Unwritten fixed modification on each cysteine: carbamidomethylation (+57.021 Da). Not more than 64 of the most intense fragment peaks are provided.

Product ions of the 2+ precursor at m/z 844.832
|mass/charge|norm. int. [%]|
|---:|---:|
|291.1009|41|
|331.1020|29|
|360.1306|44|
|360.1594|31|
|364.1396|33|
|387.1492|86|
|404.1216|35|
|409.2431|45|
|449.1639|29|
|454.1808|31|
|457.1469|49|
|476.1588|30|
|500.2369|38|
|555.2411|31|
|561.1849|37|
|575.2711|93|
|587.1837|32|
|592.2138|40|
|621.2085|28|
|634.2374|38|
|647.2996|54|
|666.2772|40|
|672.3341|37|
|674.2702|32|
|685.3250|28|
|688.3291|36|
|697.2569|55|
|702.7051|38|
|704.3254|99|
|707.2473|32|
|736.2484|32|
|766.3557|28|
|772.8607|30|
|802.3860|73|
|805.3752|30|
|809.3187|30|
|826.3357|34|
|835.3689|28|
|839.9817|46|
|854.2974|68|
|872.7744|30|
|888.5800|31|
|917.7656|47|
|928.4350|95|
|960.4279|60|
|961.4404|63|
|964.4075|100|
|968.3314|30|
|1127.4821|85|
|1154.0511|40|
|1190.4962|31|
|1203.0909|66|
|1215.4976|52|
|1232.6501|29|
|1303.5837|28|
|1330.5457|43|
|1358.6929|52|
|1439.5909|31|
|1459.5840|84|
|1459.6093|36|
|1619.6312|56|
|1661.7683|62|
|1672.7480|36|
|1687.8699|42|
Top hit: ACGADSYEMEEDGVR
Confidence: 99%
PTMs: only the fixed ones; Monoisotopic mass: 1687.6454 Da; Matched intensity: 24%; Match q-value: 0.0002; Species: Homo sapiens; Observed mass: 1687.649 Da
What each peak is: 575.2711 y5, 704.3254 y6, 835.3689 y7, 964.4075 y8, 1127.4821 y9, 809.3187 y14²⁺, 360.1306 b4, 854.2974 b8, 555.2411 y9-H2O²⁺, 1439.5909 y13-H2O, 457.1469 b5-H2O, 707.2473 b7-H2O

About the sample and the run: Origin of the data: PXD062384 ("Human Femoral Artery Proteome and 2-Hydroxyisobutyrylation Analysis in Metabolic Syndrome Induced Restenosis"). The origin of the sample is Homo sapiens. The protease used was trypsin. Instrument = timsTOF Pro. These are deconvoluted peaks, so an ion of higher charge, the precursor included, can appear at its 1+ m/z.